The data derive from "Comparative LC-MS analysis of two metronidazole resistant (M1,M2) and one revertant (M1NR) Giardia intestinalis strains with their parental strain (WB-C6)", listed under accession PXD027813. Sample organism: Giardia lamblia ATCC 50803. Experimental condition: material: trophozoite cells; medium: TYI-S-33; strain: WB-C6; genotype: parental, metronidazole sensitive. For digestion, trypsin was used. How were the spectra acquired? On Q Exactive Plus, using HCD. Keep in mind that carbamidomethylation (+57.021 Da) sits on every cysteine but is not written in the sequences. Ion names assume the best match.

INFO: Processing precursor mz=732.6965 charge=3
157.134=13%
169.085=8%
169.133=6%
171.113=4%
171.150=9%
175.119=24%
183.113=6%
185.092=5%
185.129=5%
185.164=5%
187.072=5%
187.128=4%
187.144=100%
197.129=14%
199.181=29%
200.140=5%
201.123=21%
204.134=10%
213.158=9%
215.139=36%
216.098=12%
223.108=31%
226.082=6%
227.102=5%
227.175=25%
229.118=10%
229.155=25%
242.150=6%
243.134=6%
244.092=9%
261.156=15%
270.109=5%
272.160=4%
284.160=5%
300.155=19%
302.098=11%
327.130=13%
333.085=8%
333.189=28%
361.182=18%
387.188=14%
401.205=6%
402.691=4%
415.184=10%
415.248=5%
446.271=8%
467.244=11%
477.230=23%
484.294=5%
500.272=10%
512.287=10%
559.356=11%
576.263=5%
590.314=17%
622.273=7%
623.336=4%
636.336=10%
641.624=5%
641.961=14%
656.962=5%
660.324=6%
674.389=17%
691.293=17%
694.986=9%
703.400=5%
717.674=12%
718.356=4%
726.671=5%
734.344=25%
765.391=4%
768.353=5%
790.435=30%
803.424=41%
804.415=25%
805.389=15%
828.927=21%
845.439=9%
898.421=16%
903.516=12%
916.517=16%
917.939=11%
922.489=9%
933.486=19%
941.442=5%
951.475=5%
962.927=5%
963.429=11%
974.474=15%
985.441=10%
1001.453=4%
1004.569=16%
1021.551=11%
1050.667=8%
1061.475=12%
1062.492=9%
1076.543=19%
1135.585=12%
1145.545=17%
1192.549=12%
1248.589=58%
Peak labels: a2 = 187.144 | b2-H2O = 197.129 | b2 = 215.139 | y2 = 261.156 | internal-DPG = 270.109 | internal-AVE = 300.155 | internal-TN(+0.98)AV = 387.188 | b4 = 401.205 | internal-N(+0.98)AVE = 415.184 | y4 = 477.230 | b5 = 500.272 | y5 = 590.314 | y6 = 703.400 | y13-NH3++ = 718.356 | y7 = 790.435 | b9 = 898.421 | y8 = 903.516 | y9 = 1004.569 | b10 = 1061.475
Suggested sequence: LTN(+0.98)AVEDPGYMTLSLISENK
P(correct): 95%
Mods: deamidation on N3
Monoisotopic mass: 2195.0668 Da
Precursor error: +0.4 ppm
Matched intensity: 27%
Protein match: Giardin subunit gamma (P38413)
Position in protein: 31-50
Protein's organism: Giardia intestinalis
Measured neutral mass: 2195.068 Da